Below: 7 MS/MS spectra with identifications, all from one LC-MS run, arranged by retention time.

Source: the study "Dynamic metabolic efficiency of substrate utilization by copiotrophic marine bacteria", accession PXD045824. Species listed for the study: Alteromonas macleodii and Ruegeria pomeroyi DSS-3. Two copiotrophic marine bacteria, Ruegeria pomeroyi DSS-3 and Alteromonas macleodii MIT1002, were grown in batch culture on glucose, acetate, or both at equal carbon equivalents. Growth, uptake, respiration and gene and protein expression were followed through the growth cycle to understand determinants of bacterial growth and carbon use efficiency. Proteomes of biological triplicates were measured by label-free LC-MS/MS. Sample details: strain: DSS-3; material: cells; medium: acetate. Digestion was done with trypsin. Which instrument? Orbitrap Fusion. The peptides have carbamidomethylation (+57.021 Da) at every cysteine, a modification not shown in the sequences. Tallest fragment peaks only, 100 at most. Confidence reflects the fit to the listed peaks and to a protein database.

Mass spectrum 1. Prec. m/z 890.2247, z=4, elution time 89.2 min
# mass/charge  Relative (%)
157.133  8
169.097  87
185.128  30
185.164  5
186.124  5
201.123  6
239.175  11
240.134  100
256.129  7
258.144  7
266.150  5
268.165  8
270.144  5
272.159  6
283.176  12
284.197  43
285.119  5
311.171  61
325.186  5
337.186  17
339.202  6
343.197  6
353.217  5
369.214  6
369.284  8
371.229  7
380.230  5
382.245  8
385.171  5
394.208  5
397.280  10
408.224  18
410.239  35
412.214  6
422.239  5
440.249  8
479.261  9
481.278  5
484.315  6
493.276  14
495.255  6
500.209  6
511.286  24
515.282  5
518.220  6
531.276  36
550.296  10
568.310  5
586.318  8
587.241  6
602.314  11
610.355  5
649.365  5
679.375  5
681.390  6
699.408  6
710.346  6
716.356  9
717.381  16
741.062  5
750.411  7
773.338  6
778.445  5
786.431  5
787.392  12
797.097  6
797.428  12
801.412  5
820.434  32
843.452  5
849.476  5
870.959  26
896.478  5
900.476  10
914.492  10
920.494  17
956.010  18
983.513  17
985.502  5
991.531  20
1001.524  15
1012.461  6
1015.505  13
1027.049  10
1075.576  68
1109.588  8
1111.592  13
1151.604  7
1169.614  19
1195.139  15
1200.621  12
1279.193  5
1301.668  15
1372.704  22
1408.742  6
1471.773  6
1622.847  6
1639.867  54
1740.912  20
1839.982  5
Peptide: LAVISGSASGASPAPAAPAAAVTPAVATGKDIANAPSAEK
P(correct): 99%
Mass error: -1.1 ppm
Assignments:
int. APA 240.134
int. PA 169.097
y23++ 1075.576
int. APAA 311.171
y17 1639.867
b3 284.197
y5 531.276
int. PAAAV 410.239
y17++ 820.434
b2 185.128
y18++ 870.959
int. PAAAVT 511.286
y14 1372.704
y21++ 991.531
y18 1740.912
b14 1169.614
y20++ 956.010
int. PAPAA 408.224
y19++ 920.494
int. PAPA 337.186
b12-H2O 983.513
y23+++ 717.381
b12 1001.524
y13 1301.668
y26++ 1195.139
y10 1015.505
y12 1200.621
y8 787.392
y26+++ M+1 797.428
y6 602.314
b11 914.492
b4 397.280
y22++ 1027.049
y9 900.476
int. PAAPAA 479.261
y7 716.356
int. PAVAT 440.249
a4 369.284
int. PAV 268.165
a2 157.133
int. ASP 256.129
y2-H2O 258.144
int. AVIS 371.229
b14-H2O 1151.604
int. PAVA 339.202
b8 699.408
y15 1471.773
y17-NH3 1622.847
y26+++ 797.097
b17 1408.742
int. AVT 272.159
int. IS 201.123
int. AVTP 369.214
b5 484.315
b8-H2O 681.390
int. AAVT 343.197
b11-H2O 896.478
int. PAP 266.150
y28++ 1279.193
b7-H2O 610.355
y19 1839.982
int. PSAE 385.171
b10 843.452
b9 786.431
int. TPA 270.144
y24+++ 741.062
int. GK 186.124

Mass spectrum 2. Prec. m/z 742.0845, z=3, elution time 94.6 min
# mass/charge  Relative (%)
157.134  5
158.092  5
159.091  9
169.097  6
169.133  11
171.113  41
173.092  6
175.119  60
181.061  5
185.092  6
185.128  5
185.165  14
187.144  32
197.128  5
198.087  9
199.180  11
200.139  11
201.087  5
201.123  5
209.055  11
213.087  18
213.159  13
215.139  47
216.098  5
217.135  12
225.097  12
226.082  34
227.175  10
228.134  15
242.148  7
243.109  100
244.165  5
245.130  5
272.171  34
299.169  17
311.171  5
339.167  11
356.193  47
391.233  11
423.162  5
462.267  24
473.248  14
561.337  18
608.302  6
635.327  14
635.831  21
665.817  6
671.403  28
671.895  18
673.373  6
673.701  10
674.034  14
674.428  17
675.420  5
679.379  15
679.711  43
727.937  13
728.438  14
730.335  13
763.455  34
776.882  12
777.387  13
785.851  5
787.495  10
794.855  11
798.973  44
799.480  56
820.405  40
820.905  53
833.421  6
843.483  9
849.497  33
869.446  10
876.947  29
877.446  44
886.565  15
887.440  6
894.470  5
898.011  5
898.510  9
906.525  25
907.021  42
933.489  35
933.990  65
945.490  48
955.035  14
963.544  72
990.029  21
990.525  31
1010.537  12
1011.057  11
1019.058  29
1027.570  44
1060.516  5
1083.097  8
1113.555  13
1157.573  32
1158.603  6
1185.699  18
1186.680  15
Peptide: AVQNNTAAIRPSDVLLVSTVR
P(correct): 99%
Mass error: -0.8 ppm
Assignments:
y18++ 963.544
y1 175.119
y15++ M+1 799.480
y19++ 1027.570
y15++ 798.973
y17++ M+1 907.021
b2 171.113
y5-H2O++ 272.171
y14++ 763.455
y16++ 849.497
y19-NH3++ 1019.058
y12++ 671.403
y17++ 906.525
y4 462.267
y11 1185.699
y5 561.337
y6 674.428
b3 299.169
y8 886.565
y18-NH3++ 955.035
y13++ M+1 728.438
y13++ 727.937
y7 787.495
y17-NH3++ M+1 898.510
y17-NH3++ 898.011
y1-NH3 158.092

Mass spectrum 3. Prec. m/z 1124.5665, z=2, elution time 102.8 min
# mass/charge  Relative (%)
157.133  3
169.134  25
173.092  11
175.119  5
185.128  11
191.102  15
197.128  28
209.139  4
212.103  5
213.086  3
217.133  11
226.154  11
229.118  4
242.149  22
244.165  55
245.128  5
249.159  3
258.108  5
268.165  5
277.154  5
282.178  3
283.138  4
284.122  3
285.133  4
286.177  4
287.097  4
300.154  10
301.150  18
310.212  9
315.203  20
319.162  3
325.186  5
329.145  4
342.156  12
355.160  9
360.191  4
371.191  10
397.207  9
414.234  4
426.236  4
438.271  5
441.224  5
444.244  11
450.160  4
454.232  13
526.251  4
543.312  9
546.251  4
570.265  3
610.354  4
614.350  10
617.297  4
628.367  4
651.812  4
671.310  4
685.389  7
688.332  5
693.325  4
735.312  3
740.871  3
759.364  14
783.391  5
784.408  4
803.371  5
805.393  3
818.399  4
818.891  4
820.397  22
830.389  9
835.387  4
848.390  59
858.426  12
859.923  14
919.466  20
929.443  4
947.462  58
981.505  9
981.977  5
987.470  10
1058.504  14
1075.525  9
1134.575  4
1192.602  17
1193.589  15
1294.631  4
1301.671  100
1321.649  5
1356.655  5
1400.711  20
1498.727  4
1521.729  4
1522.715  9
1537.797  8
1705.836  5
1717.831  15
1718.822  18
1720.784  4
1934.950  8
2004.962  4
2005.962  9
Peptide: LYTEGFHVPAGEVYAAVEAPK
P(correct): 99%
Mass error: -1.2 ppm
Assignments:
y13 1301.671
b7 848.390
b8 947.462
y2 244.165
int. AAV 242.149
a7 820.397
a8 919.466
y3 315.203
int. PAGEV 454.232
int. GFH 342.156
y4 444.244
y2-H2O 226.154
y6 614.350
int. AVE 300.154
int. AAVE 371.191
int. PAGE 355.160
int. VEAP 397.207
b19 M+1 2005.962
y5 543.312
b7-H2O 830.389
y15 1537.797
y7 685.389
int. VPA 268.165
int. GFHV 441.224
int. VPAG 325.186
b2 277.154
int. AGE 258.108
b16 1705.836
b6-H2O 693.325
b8-H2O 929.443
b19 2004.962
b3-H2O 360.191
y4-H2O 426.236
b5-H2O 546.251
a2 249.159

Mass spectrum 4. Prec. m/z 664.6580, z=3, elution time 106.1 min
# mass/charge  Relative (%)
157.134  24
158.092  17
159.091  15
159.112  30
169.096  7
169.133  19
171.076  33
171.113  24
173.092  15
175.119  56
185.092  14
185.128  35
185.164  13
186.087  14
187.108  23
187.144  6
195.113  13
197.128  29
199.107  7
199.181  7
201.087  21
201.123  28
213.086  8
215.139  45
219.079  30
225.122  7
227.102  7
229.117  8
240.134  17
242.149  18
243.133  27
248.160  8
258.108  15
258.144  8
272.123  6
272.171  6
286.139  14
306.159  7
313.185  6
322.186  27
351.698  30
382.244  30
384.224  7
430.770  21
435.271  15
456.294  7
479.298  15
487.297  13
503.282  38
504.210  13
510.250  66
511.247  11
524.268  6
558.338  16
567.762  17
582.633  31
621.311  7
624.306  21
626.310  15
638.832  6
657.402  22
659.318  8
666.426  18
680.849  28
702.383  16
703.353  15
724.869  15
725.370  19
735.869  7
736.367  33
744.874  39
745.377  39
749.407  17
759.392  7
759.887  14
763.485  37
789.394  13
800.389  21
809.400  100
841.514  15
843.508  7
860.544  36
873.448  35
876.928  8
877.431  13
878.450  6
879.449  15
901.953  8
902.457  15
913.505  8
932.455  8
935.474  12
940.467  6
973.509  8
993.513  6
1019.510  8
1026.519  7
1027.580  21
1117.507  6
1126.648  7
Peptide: DMKEQLLDAMDIERER
P(correct): 99%
Mass error: +3.5 ppm
Assignments:
y13++ 809.400
y8++ 510.250
y1 175.119
y12++ M+1 745.377
y12++ 744.874
y14++ 873.448
y12-NH3++ 736.367
y14+++ 582.633
a2 219.079
y5++ 351.698
y11++ 680.849
y6-NH3 800.389
y10++ 624.306
y1-NH3 158.092
y9++ 567.762
y5 702.383
y15+++ 626.310
b4 504.210
y12-H2O++ 735.869
y9-NH3 1117.507
Likely co-fragmented peptide: ALHLWQADTPPPPLPLAR (3+, m/z 665.04): b2 185.128, b3 322.186, b4 435.271, y4 456.294, y6 666.426, b6 749.407, y7 763.485, b8 935.474

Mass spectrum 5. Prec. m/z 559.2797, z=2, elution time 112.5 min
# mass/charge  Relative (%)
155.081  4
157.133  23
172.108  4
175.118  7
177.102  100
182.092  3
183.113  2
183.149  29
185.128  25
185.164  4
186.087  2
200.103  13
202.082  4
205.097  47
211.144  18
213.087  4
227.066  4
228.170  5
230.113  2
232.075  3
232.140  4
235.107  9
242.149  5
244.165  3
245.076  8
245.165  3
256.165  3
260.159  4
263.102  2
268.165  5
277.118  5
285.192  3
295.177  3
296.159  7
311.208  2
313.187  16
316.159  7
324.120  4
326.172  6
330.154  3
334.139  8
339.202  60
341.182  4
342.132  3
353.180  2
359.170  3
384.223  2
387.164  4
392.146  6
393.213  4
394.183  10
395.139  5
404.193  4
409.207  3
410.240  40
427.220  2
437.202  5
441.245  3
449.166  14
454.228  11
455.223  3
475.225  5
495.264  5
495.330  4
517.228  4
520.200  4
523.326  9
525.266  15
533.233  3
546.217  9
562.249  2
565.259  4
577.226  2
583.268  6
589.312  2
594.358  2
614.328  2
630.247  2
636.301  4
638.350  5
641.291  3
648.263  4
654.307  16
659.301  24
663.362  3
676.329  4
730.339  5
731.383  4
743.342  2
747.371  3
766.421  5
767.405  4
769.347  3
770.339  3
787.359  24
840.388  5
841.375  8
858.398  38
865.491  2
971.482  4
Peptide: GFEDPIQAIAG
P(correct): 99%
Mass error: -0.3 ppm
Assignments:
a2 177.102
int. PIQ 339.202
b2 205.097
int. PIQA 410.240
b8 858.398
b6 659.301
b7 787.359
y4-H2O 313.187
b4 449.166
int. DPIQ 454.228
b5 546.217
int. PIQAI 523.326
b3 334.139
b8-NH3 841.375
int. FED 392.146
int. DPI 326.172
y3-H2O 242.149
b8-H2O 840.388
b9 971.482
y3 260.159
int. AIA 256.165
b7-NH3 770.339
b7-H2O 769.347
b6-H2O 641.291
int. QAIA 384.223
int. PIQAIA 594.358
Likely co-fragmented peptide: CAYPLEYISNASVSALGGHPK (4+, m/z 559.28): b2 232.075, y2 244.165, b3 395.139, y5 495.264, y8 766.421, y9 865.491

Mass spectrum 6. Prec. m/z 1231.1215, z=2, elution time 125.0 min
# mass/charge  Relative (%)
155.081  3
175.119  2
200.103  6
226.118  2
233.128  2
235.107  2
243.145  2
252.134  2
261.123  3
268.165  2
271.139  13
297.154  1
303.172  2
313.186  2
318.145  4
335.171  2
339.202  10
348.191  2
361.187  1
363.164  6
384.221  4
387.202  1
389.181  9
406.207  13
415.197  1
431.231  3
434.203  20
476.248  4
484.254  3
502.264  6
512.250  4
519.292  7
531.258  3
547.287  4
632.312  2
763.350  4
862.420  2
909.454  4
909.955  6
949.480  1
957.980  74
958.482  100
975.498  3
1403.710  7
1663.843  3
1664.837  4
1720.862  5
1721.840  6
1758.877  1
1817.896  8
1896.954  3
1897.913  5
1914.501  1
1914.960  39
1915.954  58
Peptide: AGAAYIPPGPYPMSILVMGGSQGAR
P(correct): 99%
Mass error: -0.4 ppm
Assignments:
y10-NH3 958.482
y19++ 957.980
y19 M+1 1915.954
y19 1914.960
b5 434.203
a5 406.207
b4 271.139
y18 1817.896
a6 519.292
y14 1403.710
int. GAAY 363.164
y18++ M+1 909.955
b3 200.103
y17 1720.862
y19-NH3 1897.913
b6 547.287
y18++ 909.454
int. GPY 318.145
y8 763.350
int. PPGPY 512.250
y19-H2O 1896.954
y4 431.231
int. PG 155.081
int. PY 261.123
y10 975.498
a4 243.145
y7 632.312
int. AYI 348.191
y9 862.420
int. AY 235.107
int. PY-CO 233.128
y1 175.119
int. PPG 252.134
int. PGPY 415.197

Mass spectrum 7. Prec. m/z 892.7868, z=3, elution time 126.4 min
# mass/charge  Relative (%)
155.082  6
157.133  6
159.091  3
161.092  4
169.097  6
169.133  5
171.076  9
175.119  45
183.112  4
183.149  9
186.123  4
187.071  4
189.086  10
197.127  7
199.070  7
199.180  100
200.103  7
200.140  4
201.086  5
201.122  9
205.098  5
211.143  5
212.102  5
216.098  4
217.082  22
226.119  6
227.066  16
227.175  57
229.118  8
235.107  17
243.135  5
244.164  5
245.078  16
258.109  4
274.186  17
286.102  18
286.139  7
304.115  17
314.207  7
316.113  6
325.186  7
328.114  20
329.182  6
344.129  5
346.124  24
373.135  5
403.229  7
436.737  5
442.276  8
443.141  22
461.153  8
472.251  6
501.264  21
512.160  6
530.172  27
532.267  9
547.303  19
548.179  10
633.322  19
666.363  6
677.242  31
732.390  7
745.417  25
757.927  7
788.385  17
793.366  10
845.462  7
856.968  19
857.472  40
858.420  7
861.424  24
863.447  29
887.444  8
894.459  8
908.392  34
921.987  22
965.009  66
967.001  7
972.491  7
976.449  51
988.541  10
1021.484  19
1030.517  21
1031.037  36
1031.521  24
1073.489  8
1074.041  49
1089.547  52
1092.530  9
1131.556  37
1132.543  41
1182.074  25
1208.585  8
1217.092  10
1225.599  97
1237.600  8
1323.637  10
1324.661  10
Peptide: LLSTDSMSEAQALAERLDLLNTER
P(correct): 90%
Mass error: -1.9 ppm
Assignments:
a2 199.180
y22++ 1225.599
y17++ 965.009
b2 227.175
y19++ 1074.041
y1 175.119
y20++ 1131.556
y21++ 1182.074
y6 745.417
y18++ 1030.517
y15++ 856.968
int. STD-H2O 286.102
int. STD 304.115
y21+++ 788.385
y22-NH3++ 1217.092
b3 314.207
int. LNT 329.182